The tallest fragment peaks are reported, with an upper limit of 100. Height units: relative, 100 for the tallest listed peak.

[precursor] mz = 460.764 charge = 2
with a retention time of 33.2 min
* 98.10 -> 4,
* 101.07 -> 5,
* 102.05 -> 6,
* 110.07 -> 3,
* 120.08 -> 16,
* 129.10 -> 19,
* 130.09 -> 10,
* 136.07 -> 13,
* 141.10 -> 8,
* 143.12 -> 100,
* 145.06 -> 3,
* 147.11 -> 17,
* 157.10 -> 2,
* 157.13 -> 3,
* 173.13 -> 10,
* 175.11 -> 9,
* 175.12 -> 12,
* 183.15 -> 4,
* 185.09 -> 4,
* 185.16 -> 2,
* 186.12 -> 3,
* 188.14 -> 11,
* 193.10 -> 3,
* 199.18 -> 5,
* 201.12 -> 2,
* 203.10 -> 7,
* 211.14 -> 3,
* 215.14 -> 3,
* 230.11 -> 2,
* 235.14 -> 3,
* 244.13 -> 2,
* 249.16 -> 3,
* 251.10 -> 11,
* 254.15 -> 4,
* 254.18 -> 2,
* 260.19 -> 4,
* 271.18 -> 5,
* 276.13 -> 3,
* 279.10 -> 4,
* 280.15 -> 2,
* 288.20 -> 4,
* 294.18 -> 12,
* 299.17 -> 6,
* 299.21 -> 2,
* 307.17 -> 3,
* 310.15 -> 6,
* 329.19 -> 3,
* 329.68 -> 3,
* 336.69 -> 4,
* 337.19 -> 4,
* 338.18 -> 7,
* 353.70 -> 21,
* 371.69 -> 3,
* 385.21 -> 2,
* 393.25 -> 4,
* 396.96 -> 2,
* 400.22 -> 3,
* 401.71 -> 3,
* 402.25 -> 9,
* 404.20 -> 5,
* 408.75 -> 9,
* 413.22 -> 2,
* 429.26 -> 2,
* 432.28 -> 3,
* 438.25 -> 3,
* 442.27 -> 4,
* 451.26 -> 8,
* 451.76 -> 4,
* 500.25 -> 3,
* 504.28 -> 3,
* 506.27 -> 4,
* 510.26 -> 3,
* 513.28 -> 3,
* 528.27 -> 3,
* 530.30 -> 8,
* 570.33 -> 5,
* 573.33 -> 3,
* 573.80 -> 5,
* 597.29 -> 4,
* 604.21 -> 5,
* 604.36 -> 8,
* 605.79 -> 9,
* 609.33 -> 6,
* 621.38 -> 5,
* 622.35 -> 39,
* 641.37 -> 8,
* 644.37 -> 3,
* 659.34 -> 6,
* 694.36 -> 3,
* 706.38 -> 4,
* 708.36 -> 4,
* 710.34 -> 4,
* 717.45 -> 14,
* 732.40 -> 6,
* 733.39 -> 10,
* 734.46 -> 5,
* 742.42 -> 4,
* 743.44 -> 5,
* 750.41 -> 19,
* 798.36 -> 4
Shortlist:
  (+57.02)-LQTQVFK (fairly high)
Theoretical neutral mass: 919.5127 Da
Intensity explained: 42%
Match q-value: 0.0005
Source protein: Small ribosomal subunit protein uS4 (RPS9, P46781)
Precursor neutral mass: 919.513 Da
Residues whose order the peaks leave open: none
Fragment annotation: y1 (147.11) | y2 (294.18) | y3 (393.25) | y5 (622.35) | y6 (750.41) | b2 (299.17) | b3 (400.22) | b4 (528.27) | y1-H2O (129.10) | y1-NH3 (130.09) | y4-NH3 (504.28) | y6-H2O (732.40) | y6-NH3 (733.39) | b4-H2O (510.26) | b5-H2O (609.33) | a1 (143.12) | a2 (271.18) | precursor-H2O++ (451.76) | imm(Q) (101.07) | imm(F) (120.08)

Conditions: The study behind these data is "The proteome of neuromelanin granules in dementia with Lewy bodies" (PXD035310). Material from Homo sapiens was analysed. Proteins were cut into peptides with trypsin. Instrument used: Orbitrap Fusion Lumos. Fragmentation used: HCD.